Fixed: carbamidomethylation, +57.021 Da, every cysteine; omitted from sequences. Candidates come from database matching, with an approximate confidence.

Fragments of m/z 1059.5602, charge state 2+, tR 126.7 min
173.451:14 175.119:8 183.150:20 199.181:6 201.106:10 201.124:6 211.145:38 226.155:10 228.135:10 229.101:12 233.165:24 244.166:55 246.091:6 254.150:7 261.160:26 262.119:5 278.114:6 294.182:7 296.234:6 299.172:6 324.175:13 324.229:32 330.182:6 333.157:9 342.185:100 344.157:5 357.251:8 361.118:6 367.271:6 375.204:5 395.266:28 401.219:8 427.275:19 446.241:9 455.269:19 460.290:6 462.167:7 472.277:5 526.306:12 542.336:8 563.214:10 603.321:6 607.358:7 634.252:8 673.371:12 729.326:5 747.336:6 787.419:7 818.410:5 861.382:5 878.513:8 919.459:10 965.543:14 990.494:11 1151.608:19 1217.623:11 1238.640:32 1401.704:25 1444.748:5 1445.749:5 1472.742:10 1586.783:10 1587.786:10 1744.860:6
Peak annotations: 244.166: y2 +PK | 357.251: y3 +I | 472.277: y4 +D | 603.321: y5 +M | 818.410: y7 +TN | 919.459: y8 +T | 990.494: y9 +A | 1217.623: y11 +NL | 1444.748: y13 +NI | 229.101: b2 +MP | 342.185: b3 +L | 455.269: b4 +I | 526.306: b5 +A | 673.371: b6 +F | 787.419: b7 +N | 226.155: y2-H2O | 324.175: b3-H2O | 201.106: a2 | 427.275: a4 | 299.172: internal NLA | 324.229: internal PLI | 333.157: internal AFN | 361.118: internal NMD | 375.204: internal FNI | 395.266: internal PLIA | 446.241: internal IAFN | 462.167: internal TNMD | 542.336: internal PLIAF | 1445.749: y13 isotope
Call: MPLIAFNINLATTNMDIPK at M+1 (strong)
Chemical formula: C95H157N23O27S2 | Bond coverage: 14 of 18 | Residues the ladder does not order: M1-P2, N9-L10, T13-N14, P18-K19

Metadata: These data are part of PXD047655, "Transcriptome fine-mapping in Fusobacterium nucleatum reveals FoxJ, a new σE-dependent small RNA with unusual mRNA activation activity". Species: Fusobacterium nucleatum subsp. nucleatum ATCC 23726. Recorded for this sample: strain: ATCC 23726; material: cells; genome: NZ_CP028109.1. The digest was prepared with trypsin. Mass spectrometer: Orbitrap Fusion. Fragmentation method: HCD.